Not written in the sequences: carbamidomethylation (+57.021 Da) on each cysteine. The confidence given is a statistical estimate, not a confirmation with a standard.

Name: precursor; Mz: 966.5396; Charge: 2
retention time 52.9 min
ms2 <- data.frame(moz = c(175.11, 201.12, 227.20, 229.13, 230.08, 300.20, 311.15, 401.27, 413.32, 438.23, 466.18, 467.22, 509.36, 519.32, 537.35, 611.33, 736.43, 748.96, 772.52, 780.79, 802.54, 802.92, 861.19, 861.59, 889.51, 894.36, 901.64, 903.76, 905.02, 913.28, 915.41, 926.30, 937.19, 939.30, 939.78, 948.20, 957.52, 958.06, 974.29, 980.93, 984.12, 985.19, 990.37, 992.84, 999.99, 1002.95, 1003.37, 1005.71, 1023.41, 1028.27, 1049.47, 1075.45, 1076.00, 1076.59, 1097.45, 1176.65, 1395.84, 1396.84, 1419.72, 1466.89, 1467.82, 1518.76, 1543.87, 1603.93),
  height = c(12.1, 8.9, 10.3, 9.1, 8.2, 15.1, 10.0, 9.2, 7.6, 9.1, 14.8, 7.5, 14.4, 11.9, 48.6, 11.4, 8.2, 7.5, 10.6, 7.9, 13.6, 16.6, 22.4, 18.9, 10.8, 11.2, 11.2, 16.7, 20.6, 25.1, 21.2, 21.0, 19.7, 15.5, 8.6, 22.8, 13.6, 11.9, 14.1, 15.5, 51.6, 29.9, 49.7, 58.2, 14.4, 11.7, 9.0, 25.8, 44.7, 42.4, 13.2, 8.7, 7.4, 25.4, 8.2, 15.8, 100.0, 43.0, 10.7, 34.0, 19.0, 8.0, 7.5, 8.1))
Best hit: GATVHAPGNAISAIVEAVVR, 0.90
Explained intensity: 32%; Organism: Nitrosopumilus maritimus; Measured neutral mass: 1931.065 Da; Residues the ladder does not order: G1-V4, P7-S12, A13-A17
Peak annotations: 175.11 is y_1, 311.15 is b_4-H2O, 438.23 is a_5, 466.18 is b_5, 509.36 is a_6, 519.32 is b_6-H2O, 537.35 is b_6, 780.79 is b_17++, 802.54 is y_16++, 957.52 is prec-H2O++, 1076.59 is b_12, 1395.84 is y_14, 1396.84 is y_14 isotope, 1466.89 is y_15, 1467.82 is y_15 isotope, 1603.93 is y_16

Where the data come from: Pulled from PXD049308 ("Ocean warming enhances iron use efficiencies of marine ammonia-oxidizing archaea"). The sample is from Nitrosopumilus maritimus SCM1. The digest was prepared with trypsin. Acquired on Orbitrap Fusion. Fragment masses are of low resolution, good to about 0.5 m/z.